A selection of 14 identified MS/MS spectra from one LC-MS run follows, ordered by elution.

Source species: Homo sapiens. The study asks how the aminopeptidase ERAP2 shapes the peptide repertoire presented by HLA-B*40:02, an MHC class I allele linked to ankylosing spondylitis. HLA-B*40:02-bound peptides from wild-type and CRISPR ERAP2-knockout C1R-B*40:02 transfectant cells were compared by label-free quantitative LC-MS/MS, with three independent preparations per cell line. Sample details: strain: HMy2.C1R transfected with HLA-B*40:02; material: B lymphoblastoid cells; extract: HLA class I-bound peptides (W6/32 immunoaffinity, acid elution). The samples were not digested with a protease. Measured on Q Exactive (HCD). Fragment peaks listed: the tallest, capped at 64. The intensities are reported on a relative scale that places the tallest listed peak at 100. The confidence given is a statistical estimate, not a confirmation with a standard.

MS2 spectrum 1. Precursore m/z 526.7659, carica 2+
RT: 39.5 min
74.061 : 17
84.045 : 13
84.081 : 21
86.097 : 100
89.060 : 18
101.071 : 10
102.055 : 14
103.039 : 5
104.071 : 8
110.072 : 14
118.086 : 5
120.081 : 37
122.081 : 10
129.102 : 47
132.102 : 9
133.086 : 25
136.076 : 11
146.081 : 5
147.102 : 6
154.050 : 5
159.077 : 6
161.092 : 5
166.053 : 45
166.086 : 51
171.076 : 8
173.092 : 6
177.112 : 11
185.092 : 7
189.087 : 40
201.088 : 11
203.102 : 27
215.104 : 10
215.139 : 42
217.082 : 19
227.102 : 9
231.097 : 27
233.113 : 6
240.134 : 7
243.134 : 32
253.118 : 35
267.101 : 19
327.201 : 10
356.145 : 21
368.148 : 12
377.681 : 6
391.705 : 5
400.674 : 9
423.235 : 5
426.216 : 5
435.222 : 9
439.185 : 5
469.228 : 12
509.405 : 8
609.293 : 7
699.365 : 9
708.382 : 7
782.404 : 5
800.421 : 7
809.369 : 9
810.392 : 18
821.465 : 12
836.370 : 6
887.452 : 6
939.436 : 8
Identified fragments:
166.09 y(1) +F
253.12 y(2) +S
810.39 y(7)
939.44 y(8) +E
243.13 b(2) +LE
699.37 b(6)
800.42 b(7) +T
887.45 b(8) +S
782.40 b(7)-H2O
391.71 b(7)-H2O²⁺
435.22 b(8)-H2O²⁺
215.14 a(2)
74.06 immonium T
84.05 immonium E-H2O
84.08 immonium K-NH3
86.10 immonium L/I
101.07 immonium Q
102.06 immonium E
120.08 immonium F
Best candidate: LEKEAQTSF (very strong, 99%)
PTMs: none; Order taken from the database: K3-Q6

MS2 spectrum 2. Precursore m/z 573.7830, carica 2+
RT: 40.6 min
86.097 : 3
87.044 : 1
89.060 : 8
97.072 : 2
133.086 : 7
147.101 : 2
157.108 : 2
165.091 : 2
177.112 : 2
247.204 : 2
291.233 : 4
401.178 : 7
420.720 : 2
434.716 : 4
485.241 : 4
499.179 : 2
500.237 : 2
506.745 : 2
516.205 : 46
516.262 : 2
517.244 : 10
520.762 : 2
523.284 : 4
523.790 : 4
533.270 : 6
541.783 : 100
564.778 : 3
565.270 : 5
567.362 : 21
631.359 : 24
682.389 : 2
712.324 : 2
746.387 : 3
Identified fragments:
631.36 y(5)
746.39 y(6) +D
401.18 b(3) +RED
516.21 b(4) +D
712.32 b(6) +PV
434.72 b(7)²⁺ +R
567.36 y(5)-CH4SO
682.39 y(6)-CH4SO
499.18 b(4)-NH3
541.78 precursor-CH4SO²⁺
564.78 precursor-H2O²⁺
565.27 precursor-NH3²⁺
86.10 immonium L/I
Best candidate: REDDPVRM(ox)L (very strong, 99%)
PTMs: oxidation on M8; Order taken from the database: R1-D3, P5-V6, M8-L9

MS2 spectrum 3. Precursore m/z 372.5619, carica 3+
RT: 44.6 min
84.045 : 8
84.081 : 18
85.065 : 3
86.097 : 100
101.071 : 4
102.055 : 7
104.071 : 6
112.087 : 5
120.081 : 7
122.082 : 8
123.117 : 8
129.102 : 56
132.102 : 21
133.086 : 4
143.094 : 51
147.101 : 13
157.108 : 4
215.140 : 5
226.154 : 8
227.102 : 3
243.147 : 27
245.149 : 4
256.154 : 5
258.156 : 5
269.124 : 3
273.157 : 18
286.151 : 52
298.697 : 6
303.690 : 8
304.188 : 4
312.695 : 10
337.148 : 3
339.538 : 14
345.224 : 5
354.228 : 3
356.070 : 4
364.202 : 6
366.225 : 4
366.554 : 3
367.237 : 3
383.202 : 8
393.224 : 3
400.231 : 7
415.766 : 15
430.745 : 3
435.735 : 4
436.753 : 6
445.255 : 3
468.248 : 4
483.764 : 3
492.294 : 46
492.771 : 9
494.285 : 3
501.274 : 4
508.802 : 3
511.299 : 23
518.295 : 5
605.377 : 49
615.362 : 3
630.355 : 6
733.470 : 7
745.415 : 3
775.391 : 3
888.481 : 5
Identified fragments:
345.22 y(3) +RAV
492.29 y(4) +F
605.38 y(5) +L
733.47 y(6) +K
367.24 y(6)²⁺
415.77 y(7)²⁺ +P
286.15 b(2) +RE
383.20 b(3) +P
511.30 b(4) +K
256.15 b(4)²⁺
312.70 b(5)²⁺ +L
269.12 b(2)-NH3
303.69 b(5)-H2O²⁺
258.16 a(2)
366.55 precursor-H2O³⁺
226.15 int(PK)
227.10 int(EP)
84.05 immonium E-H2O
84.08 immonium K-NH3
86.10 immonium L/I
102.06 immonium E
112.09 immonium R-NH3
120.08 immonium F
Best candidate: REPKLFRAV (very strong, 99%)
PTMs: none; Order taken from the database: R1-E2, R7-V9

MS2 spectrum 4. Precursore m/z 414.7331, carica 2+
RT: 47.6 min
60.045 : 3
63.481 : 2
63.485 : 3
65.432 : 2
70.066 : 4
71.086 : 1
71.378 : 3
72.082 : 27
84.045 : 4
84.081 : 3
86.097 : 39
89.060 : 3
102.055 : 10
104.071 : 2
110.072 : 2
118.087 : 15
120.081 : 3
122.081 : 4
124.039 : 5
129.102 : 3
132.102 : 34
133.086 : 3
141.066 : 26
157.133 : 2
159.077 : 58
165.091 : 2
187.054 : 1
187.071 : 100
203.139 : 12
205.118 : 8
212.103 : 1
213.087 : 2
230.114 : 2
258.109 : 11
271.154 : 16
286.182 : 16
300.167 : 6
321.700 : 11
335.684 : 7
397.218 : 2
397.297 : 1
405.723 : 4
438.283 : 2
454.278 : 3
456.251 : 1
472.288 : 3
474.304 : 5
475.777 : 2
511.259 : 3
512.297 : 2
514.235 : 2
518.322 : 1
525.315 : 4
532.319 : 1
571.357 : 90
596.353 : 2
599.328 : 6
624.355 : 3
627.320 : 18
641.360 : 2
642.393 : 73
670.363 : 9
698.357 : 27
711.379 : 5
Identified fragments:
118.09 y(1) +V
205.12 y(2) +S
474.30 y(4) +RI
571.36 y(5) +P
286.18 y(5)²⁺
642.39 y(6) +A
321.70 y(6)²⁺
187.07 b(2) +GE
258.11 b(3) +A
511.26 b(5) +PR
711.38 b(7) +IS
159.08 a(2)
230.11 a(3)
405.72 precursor-H2O²⁺
438.28 int(APRI)
454.28 int(PRIS)
60.05 immonium S
70.07 immonium P
72.08 immonium V
84.05 immonium E-H2O
86.10 immonium L/I
102.06 immonium E
Best candidate: GEAPRISV (very strong, 99%)
PTMs: none; Order taken from the database: G1-E2

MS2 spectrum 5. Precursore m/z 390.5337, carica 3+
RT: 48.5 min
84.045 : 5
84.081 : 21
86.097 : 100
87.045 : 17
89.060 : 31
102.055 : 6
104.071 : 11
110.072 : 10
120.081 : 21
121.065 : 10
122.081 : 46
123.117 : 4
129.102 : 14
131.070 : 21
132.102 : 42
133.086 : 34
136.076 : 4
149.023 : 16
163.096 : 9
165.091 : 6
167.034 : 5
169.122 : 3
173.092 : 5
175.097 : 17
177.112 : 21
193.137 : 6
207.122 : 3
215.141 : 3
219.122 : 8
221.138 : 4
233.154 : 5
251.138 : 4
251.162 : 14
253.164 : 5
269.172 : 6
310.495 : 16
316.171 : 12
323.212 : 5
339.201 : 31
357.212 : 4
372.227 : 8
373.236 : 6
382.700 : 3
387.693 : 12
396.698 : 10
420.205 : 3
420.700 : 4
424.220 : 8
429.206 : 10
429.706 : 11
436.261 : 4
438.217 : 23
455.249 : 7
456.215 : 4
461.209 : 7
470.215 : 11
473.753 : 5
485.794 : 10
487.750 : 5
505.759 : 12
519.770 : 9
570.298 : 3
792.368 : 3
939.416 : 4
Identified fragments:
132.10 y(1) +L
372.23 b(3) +KDK
251.14 b(4)²⁺ +E
396.70 b(7)²⁺ +FGS
939.42 b(8) +M(ox)
470.22 b(8)²⁺
387.69 b(7)-H2O²⁺
461.21 b(8)-H2O²⁺
84.05 immonium E-H2O
84.08 immonium K-NH3
86.10 immonium L/I
102.06 immonium E
120.08 immonium F
Best candidate: KDKEFGSM(ox)VL (very strong, 98%)
PTMs: oxidation on M8; Order taken from the database: K1-K3, F5-S7

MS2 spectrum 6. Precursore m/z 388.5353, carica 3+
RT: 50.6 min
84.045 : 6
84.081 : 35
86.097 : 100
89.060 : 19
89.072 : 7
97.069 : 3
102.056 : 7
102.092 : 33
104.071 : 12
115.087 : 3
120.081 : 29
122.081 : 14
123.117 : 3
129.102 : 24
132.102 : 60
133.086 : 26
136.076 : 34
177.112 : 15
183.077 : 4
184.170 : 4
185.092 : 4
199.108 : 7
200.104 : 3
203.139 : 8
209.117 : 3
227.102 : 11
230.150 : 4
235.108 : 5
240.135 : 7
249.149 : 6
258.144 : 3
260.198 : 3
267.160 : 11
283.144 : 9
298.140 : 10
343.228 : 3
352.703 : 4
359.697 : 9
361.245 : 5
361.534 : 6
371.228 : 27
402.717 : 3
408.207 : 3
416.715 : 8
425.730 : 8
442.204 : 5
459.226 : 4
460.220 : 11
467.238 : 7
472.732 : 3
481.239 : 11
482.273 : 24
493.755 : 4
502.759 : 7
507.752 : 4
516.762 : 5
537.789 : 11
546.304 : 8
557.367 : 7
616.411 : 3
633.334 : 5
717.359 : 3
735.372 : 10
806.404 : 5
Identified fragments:
132.10 y(1) +L
203.14 y(2) +A
258.14 b(2) +KE
735.37 b(6)
416.72 b(7)²⁺ +P
481.24 b(8)²⁺ +E
516.76 b(9)²⁺ +A
240.14 b(2)-H2O
717.36 b(6)-H2O
408.21 b(7)-NH3²⁺
507.75 b(9)-H2O²⁺
230.15 a(2)
298.14 int(PEA)
84.05 immonium E-H2O
84.08 immonium K-NH3
86.10 immonium L/I
102.06 immonium E
120.08 immonium F
Best candidate: KEKDFSPEAL (very strong, 99%)
PTMs: none; Order taken from the database: K1-E2, K3-S6

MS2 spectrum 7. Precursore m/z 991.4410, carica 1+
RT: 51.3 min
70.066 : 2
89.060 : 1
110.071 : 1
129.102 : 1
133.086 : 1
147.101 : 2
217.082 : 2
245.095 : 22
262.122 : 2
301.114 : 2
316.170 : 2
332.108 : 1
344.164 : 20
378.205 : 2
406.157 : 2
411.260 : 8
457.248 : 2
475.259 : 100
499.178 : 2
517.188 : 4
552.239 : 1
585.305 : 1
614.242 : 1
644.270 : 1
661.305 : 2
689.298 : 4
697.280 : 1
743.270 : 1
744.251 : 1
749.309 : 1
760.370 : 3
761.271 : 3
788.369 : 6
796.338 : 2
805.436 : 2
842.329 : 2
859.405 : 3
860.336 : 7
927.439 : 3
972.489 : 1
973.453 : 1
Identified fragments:
378.21 y(3) +M(ox)VL
475.26 y(4) +P
217.08 b(2) +SE
332.11 b(3) +D
517.19 b(5) +GQ
614.24 b(6) +P
761.27 b(7) +M(ox)
860.34 b(8) +V
411.26 y(4)-CH4SO
457.25 y(4)-H2O
499.18 b(5)-H2O
697.28 b(7)-CH4SO
743.27 b(7)-H2O
744.25 b(7)-NH3
842.33 b(8)-H2O
927.44 precursor-CH4SO
245.10 int(PM(ox))
301.11 int(DGQ)
344.16 int(PM(ox)V)
70.07 immonium P
Best candidate: SEDGQPM(ox)VL (very strong, 99%)
PTMs: oxidation on M7; Order taken from the database: S1-E2, G4-Q5

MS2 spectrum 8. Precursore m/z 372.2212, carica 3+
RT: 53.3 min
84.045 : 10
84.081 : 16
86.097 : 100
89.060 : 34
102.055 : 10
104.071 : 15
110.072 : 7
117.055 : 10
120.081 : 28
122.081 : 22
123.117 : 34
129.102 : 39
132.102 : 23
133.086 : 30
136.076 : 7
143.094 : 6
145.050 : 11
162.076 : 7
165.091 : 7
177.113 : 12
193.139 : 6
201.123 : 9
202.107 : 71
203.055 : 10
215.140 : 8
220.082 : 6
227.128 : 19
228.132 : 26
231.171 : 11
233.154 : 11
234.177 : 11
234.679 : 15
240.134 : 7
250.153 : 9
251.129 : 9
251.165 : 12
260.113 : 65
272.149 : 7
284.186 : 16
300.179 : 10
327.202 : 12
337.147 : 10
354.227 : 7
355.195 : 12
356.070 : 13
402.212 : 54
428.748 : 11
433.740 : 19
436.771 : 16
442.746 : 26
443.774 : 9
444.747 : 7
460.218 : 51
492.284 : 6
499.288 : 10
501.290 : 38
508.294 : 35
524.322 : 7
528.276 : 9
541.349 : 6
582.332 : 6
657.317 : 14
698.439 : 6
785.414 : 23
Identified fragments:
132.10 y(1) +L
231.17 y(2) +V
443.77 y(7)²⁺
508.29 y(8)²⁺ +E
442.75 b(7)²⁺
492.28 b(8)²⁺ +V
499.29 y(8)-H2O²⁺
433.74 b(7)-H2O²⁺
201.12 a(2)
528.28 int(EREL)
84.05 immonium E-H2O
84.08 immonium K-NH3
86.10 immonium L/I
102.06 immonium E
Best candidate: VERELEKVL (very strong, 98%)
PTMs: none; Order taken from the database: R3-K7

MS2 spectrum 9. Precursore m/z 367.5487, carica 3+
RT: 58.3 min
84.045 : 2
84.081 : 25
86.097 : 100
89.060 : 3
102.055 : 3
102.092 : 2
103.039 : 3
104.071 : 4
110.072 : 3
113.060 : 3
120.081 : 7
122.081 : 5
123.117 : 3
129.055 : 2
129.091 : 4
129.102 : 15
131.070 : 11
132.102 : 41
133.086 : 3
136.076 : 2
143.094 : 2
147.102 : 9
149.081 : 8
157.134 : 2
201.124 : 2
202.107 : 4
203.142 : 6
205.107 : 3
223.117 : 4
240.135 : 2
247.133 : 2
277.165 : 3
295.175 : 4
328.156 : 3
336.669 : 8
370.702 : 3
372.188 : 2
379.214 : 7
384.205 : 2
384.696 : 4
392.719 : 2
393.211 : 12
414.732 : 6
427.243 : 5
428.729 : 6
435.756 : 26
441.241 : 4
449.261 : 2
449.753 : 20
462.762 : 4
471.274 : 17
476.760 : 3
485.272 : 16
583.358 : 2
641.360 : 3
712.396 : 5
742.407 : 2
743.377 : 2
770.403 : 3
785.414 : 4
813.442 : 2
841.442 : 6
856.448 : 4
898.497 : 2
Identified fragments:
132.10 y(1) +L
203.14 y(2) +A
336.67 b(5)²⁺
785.41 b(6) +L
393.21 b(6)²⁺
898.50 b(7) +I
449.75 b(7)²⁺
485.27 b(8)²⁺ +A
240.14 b(2)-H2O
328.16 b(5)-NH3²⁺
384.21 b(6)-H2O²⁺
384.70 b(6)-NH3²⁺
441.24 b(7)-NH3²⁺
476.76 b(8)-NH3²⁺
84.05 immonium E-H2O
84.08 immonium K-NH3
86.10 immonium L/I
102.06 immonium E
Best candidate: KEEERLIAL (strong, 95%)
PTMs: none; Order taken from the database: K1-R5

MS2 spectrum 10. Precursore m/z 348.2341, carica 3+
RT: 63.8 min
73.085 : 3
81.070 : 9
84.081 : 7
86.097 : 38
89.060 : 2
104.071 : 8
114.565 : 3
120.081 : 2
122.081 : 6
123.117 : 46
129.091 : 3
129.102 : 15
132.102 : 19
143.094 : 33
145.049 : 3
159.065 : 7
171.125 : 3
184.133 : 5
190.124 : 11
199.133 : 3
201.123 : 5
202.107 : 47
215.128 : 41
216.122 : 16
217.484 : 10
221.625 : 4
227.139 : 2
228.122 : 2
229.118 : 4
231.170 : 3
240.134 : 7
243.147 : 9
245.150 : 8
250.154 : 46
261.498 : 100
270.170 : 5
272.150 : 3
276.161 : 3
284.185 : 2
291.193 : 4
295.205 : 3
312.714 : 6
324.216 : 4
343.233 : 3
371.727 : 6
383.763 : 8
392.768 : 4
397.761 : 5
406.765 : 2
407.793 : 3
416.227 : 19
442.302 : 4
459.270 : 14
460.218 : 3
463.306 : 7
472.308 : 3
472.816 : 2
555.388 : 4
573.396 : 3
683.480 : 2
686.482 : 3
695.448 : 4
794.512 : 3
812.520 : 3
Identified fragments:
132.10 y(1) +L
231.17 y(2) +V
573.40 y(5) +TKL
686.48 y(6) +L
407.79 y(7)²⁺ +K
472.31 y(8)²⁺ +E
229.12 b(2) +VE
812.52 b(7)
406.77 b(7)²⁺
555.39 y(5)-H2O
463.31 y(8)-H2O²⁺
227.14 b(4)-NH3²⁺
794.51 b(7)-H2O
397.76 b(7)-H2O²⁺
201.12 a(2)
84.08 immonium K-NH3
86.10 immonium L/I
Best candidate: VEKLTKLVL (strong, 95%)
PTMs: none; Order taken from the database: T5-L7

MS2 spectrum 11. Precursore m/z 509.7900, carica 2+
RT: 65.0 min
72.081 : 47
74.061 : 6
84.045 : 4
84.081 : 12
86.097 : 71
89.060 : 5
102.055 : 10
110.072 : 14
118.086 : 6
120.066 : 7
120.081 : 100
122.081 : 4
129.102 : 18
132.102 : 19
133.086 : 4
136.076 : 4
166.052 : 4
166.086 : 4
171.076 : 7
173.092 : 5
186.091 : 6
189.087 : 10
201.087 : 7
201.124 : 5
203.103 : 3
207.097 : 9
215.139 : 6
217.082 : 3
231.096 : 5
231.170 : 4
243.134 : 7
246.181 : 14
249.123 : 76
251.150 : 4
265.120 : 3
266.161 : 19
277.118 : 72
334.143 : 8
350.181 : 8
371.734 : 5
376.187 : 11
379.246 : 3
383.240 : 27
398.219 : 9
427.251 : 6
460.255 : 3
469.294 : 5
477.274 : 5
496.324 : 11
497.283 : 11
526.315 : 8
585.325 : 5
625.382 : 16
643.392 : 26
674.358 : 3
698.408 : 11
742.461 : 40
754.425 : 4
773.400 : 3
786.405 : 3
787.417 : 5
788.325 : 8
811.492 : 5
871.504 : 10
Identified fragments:
118.09 y(1) +V
246.18 y(2) +K
383.24 y(3) +H
496.32 y(4) +I
643.39 y(5) +F
742.46 y(6) +V
371.73 y(6)²⁺
871.50 y(7) +E
277.12 b(2) +FE
376.19 b(3) +V
773.40 b(6) +FIH
427.25 y(7)-H2O²⁺
249.12 a(2)
251.15 int(IH)
266.16 int(HK)
379.25 int(IHK)
398.22 int(FIH)
497.28 int(VFIH)
526.32 int(FIHK)
72.08 immonium V
84.05 immonium E-H2O
84.08 immonium K-NH3
86.10 immonium L/I
102.06 immonium E
110.07 immonium H
120.08 immonium F
Best candidate: FEVFIHKV (very strong, 99%)
PTMs: none; Order taken from the database: none

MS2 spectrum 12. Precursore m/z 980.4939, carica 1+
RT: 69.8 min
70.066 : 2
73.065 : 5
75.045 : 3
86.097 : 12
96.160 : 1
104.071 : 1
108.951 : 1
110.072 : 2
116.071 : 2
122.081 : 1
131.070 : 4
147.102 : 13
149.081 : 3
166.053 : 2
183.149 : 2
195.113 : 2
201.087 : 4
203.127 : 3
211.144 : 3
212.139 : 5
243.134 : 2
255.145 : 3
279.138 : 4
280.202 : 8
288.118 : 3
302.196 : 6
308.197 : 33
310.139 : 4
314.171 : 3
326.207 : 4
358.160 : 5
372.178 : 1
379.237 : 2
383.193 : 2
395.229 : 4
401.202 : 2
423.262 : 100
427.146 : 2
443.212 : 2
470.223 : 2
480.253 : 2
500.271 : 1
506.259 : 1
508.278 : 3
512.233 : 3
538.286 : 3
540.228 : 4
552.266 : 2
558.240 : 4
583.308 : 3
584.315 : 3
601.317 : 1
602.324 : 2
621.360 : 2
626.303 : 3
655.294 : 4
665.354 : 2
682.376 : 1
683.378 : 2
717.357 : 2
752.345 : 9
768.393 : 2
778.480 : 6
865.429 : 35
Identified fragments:
116.07 y(1) +P
326.21 y(3) +PI
423.26 y(4) +P
538.29 y(5) +D
201.09 b(2) +AE
314.17 b(3) +I
443.21 b(4) +E
558.24 b(5) +D
655.29 b(6) +P
752.35 b(7) +P
865.43 b(8) +I
211.14 y(2)-H2O
308.20 y(3)-H2O
540.23 b(5)-H2O
195.11 int(PP)
243.13 int(EI)
310.14 int(DPP)
358.16 int(IED)
372.18 int(EIE)
70.07 immonium P
86.10 immonium L/I
Best candidate: AEIEDPPIP (very strong, 99%)
PTMs: none; Order taken from the database: A1-E2

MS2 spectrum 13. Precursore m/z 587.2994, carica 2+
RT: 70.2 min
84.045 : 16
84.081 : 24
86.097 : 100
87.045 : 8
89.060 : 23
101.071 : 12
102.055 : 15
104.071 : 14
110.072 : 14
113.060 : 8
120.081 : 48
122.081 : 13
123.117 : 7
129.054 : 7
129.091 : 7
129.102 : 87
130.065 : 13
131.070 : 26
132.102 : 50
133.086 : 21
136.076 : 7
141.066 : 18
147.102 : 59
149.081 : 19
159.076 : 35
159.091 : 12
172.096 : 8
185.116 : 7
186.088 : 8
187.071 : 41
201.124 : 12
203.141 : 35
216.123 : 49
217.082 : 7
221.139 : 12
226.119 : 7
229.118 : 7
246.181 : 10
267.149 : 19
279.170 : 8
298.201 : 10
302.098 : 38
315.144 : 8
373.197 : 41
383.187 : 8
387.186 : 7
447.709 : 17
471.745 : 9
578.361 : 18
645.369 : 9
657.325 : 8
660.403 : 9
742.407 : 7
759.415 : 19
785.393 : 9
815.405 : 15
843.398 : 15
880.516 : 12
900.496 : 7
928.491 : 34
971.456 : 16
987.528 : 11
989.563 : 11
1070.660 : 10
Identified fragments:
132.10 y(1) +L
203.14 y(2) +A
645.37 y(5) +KWQ
759.42 y(6) +N
987.53 y(8) +DL
187.07 b(2) +GE
302.10 b(3) +D
657.33 b(6) +LNK
843.40 b(7) +W
971.46 b(8) +Q
159.08 a(2)
815.41 a(7)
84.05 immonium E-H2O
84.08 immonium K-NH3
86.10 immonium L/I
101.07 immonium Q
102.06 immonium E
159.09 immonium W
Best candidate: GEDLNKWQAL (very strong, 99%)
PTMs: none; Order taken from the database: G1-E2

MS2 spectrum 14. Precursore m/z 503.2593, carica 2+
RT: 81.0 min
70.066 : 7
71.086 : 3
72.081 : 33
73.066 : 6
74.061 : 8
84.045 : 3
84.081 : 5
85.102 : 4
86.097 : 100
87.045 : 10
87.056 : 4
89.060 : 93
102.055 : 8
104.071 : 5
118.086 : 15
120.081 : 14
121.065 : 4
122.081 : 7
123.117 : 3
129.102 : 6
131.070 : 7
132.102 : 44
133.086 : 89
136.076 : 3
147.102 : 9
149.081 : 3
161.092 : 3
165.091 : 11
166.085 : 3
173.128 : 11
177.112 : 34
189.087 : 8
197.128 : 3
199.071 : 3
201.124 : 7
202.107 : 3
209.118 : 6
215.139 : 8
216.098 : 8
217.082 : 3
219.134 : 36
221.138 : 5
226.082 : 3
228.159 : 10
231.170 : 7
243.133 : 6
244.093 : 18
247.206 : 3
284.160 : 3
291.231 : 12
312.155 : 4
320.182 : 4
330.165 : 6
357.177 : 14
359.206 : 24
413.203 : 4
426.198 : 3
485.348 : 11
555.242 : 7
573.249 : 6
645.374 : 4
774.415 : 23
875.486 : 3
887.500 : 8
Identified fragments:
132.10 y(1) +I
219.13 y(2) +S
320.18 y(3) +T
244.09 b(2) +NE
357.18 b(3) +I
573.25 b(5) +SE
201.12 y(2)-H2O
226.08 b(2)-H2O
426.20 b(4)-H2O
555.24 b(5)-H2O
87.06 a(1)
216.10 a(2)
312.16 int(EIS-H2O)
330.17 int(EIS)
74.06 immonium T
84.05 immonium E-H2O
86.10 immonium L/I
102.06 immonium E
Best candidate: NEISEITSI (very strong, 99%)
PTMs: none; Order taken from the database: N1-E2, S4-E5